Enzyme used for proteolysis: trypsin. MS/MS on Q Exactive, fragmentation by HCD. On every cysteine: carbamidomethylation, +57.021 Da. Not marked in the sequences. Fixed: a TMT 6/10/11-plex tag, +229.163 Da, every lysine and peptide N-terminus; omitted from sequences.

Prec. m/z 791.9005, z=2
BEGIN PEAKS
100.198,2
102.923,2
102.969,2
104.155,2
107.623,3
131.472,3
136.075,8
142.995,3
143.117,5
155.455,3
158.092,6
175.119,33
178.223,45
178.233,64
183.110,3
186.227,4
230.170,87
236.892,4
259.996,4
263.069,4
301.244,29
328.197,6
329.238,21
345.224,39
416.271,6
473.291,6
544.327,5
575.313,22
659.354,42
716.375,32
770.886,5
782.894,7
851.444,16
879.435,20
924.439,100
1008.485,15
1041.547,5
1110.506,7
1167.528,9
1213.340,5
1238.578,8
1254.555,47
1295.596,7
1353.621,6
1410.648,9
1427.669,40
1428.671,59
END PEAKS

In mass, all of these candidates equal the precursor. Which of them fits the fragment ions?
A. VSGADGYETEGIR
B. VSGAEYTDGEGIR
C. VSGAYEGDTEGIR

A, sequence VSGADGYETEGIR. Matched b and y ions by option: 17 for A, 11 for B and 13 for C.

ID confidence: very strong
Matched peaks: imm. Y = 136.075; y1-NH3 = 158.092; y1 = 175.119; tag ion = 230.170; a1 = 301.244; y3-NH3 = 328.197; b1 = 329.238; y3 = 345.224; b2 = 416.271; b3 = 473.291; b4 = 544.327; y5 = 575.313; b5 = 659.354; b6 = 716.375; parent-H2O++ = 782.894; a7 = 851.444; b7 = 879.435; y8 = 924.439; b8 = 1008.485; y10 = 1110.506; y11 = 1167.528; b10 = 1238.578; y12 = 1254.555; b11 = 1295.596